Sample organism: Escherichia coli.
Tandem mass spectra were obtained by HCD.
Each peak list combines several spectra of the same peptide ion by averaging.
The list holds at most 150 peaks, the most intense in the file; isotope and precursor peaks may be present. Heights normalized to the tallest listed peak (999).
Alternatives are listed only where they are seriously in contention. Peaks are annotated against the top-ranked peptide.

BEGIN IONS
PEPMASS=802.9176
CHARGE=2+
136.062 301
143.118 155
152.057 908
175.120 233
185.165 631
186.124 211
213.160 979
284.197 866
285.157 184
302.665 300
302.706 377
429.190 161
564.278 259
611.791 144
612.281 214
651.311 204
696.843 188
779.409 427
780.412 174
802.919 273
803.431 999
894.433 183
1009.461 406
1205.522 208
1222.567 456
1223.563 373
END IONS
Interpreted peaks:
y1 +R	175.120
y4 +PYE	564.278
y5 +S	651.311
y6 +K	779.409
y7 +D	894.433
y8 +D	1009.461
y10 +NV	1222.567
y10^2+	611.791
y12^2+ +AV	696.843
b2 +VL	213.160
b3 +A	284.197
a2	185.165
p^2+	802.919
int. AVN	285.157
y6 isotope	780.412
y10 isotope	1223.563
ID: VLAVNVDDKSPYER (secure)
Intensity explained: 61%
Residues whose order the peaks leave open: V1-L2, N5-V6, P11-E13